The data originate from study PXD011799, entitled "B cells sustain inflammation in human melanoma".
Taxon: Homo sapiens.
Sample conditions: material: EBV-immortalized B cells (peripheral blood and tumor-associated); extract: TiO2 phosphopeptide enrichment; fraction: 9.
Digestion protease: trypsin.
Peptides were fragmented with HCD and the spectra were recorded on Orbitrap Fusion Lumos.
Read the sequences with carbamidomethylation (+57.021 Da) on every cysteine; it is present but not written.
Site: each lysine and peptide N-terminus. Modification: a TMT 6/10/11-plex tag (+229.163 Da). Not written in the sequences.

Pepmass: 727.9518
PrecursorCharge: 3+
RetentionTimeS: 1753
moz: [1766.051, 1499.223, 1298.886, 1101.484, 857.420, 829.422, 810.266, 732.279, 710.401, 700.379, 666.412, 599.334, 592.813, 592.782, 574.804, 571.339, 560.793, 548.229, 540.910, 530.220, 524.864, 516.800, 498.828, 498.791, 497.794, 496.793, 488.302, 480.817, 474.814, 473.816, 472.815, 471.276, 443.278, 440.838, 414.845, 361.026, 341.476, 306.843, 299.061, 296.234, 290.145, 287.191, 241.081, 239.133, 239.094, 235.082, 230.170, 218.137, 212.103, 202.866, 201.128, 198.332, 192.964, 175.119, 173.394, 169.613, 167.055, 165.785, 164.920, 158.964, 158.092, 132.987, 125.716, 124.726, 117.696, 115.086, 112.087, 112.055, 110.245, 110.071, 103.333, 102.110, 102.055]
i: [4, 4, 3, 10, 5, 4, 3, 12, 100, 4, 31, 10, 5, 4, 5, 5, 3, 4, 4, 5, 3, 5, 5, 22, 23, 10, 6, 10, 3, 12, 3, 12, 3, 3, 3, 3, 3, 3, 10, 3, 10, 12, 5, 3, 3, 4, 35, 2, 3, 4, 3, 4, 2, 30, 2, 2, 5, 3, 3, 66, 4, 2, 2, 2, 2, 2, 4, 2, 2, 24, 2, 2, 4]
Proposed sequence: GPSQEEEDNHS[Phospho]DEEDR
Match probability: 99%
Modifications: phosphorylation on S11
Molecular formula: C79[13C]4H126N24[15N]O42P
Precursor mass error: +0.1 ppm
Protein match: Zinc finger CCCH domain-containing protein 18 (ZC3H18, Q86VM9)
Position in protein: 57-72
Organism: Homo sapiens
Peaks accounted for:
- immonium E, 102.055
- immonium H, 110.071
- immonium R-NH3, 112.087
- y1-NH3, 158.092
- y1, 175.119
- cleaved tag, 230.170
- b1, 287.191
- y2, 290.145
- a3, 443.278
- b3, 471.276
- y4-H2O, 530.220
- y4, 548.229
- a4, 571.339
- b4, 599.334
- y6-H3PO4, 732.279
- a6, 829.422
- b6, 857.420
- b8, 1101.484